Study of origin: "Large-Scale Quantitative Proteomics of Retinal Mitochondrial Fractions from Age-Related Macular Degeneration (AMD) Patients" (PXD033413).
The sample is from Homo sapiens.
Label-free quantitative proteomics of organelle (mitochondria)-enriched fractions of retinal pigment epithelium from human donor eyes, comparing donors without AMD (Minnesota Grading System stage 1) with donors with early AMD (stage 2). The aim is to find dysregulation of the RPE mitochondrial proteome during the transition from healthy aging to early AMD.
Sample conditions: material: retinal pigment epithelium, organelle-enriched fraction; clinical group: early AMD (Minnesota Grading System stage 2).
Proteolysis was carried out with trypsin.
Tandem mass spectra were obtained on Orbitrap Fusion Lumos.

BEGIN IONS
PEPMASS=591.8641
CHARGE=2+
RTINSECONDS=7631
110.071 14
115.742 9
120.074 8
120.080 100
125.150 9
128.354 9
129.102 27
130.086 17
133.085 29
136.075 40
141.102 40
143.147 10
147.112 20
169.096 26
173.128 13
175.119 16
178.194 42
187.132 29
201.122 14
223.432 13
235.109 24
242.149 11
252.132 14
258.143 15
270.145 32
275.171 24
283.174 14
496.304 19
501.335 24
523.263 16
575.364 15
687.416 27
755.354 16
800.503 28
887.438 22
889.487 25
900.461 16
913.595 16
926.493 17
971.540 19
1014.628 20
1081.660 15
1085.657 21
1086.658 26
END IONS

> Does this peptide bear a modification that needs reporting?
Nope.

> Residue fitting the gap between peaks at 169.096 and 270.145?
Here the gap is 101.049, a match for threonine (T) with its residue mass of 101.048.

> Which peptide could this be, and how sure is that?
PATLLWLIQK
Posterior probability: 0.99

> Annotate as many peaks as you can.
mz,ion
147.112,y1
275.171,y2
501.335,y4
687.416,y5
800.503,y6
913.595,y7
1014.628,y8
1085.657,y9
169.096,b2
270.145,b3
496.304,b5
129.102,y1-H2O
130.086,y1-NH3
258.143,y2-NH3
252.132,b3-H2O
141.102,a2
242.149,a3
1086.658,y9 13C

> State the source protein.
Small subunit processome component 20 homolog (UTP20, O75691), residues 2616 to 2625.

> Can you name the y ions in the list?
y1, y2, y4, y5, y6, y7, y8 and y9.